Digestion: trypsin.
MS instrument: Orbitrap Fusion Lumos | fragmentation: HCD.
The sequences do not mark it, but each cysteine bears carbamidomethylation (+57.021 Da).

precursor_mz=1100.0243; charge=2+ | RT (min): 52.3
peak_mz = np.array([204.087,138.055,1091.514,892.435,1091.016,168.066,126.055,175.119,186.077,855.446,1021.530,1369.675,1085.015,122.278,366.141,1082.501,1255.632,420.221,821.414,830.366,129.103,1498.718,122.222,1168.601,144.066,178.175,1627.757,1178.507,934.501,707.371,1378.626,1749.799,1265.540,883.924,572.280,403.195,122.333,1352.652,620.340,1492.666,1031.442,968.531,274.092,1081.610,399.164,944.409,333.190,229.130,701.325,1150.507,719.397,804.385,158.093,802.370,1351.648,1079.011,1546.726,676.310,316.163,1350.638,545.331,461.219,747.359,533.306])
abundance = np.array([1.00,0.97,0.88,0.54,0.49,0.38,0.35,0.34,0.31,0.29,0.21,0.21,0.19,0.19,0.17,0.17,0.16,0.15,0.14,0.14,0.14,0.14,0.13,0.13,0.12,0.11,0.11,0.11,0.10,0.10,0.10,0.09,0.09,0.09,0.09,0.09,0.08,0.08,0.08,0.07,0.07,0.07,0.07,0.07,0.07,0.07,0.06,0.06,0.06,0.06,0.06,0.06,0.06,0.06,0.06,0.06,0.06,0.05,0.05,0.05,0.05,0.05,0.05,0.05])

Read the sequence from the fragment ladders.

Given a precursor m/z of 1100.0243 and a charge of 2+, the neutral mass equals 2198.034 Da.

y ladder, starting at 19.018 for water plus a proton, read from the C-terminus:
y1 175.119: +156.101 = R
y3 333.190: +158.071 = a gap that may be A + S, or G + T (this step gives no order)
y4 420.221: +87.031 = S
y5 533.306: +113.085 = L/I
y6 620.340: +87.034 = S
y7 707.371: +87.031 = S
y8 821.414: +114.043 = N
y9 934.501: +113.087 = L/I
y10 1021.530: +87.029 = S
y11 1168.601: +147.071 = F
y12 1255.632: +87.031 = S
y13 1369.675: +114.043 = N
y14 1498.718: +129.043 = E
y15 1627.757: +129.039 = E
Step from the final y ion to the whole peptide (MH+): 571.28 = an unassigned stretch

Series: b; read from: N-terminus; start: a proton (1.007):
b ion 572.280: +571.273 = an unassigned stretch
b ion 701.325: +129.045 = E
b ion 830.366: +129.041 = E
b ion 944.409: +114.043 = N
b ion 1031.442: +87.033 = S
b ion 1178.507: +147.065 = F
b ion 1265.540: +87.033 = S
b ion 1378.626: +113.086 = L/I
b ion 1492.666: +114.040 = N

Result: {571.273}EENSFSLNSSLS{158.071}R, incomplete where a mass is shown. L stands for leucine or isoleucine, which have the same mass.

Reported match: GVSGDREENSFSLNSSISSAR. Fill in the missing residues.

GVSGDR weighs 571.271, for the gap of 571.273.
SA weighs 158.069, for the gap of 158.071.
Whole peptide: calculated 2198.020 Da, measured 2198.034.

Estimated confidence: high
Fragment assignments: 129.103 a2, 158.093 y1-NH3, 175.119 y1, 229.130 y2-NH3, 316.163 y3-NH3, 333.190 y3, 403.195 y4-NH3, 420.221 y4, 533.306 y5, 572.280 b6, 620.340 y6, 701.325 b7, 707.371 y7, 802.370 a8, 804.385 y8-NH3, 821.414 y8, 830.366 b8, 883.924 y16-NH3++, 892.435 y16++, 934.501 y9, 944.409 b9, 1021.530 y10, 1031.442 b10, 1091.016 precursor-H2O++, 1091.514 precursor-NH3++, 1168.601 y11, 1178.507 b11, 1255.632 y12, 1265.540 b12, 1350.638 a13, 1351.648 a13 iso1, 1352.652 y13-NH3, 1369.675 y13, 1378.626 b13, 1492.666 b14, 1498.718 y14, 1627.757 y15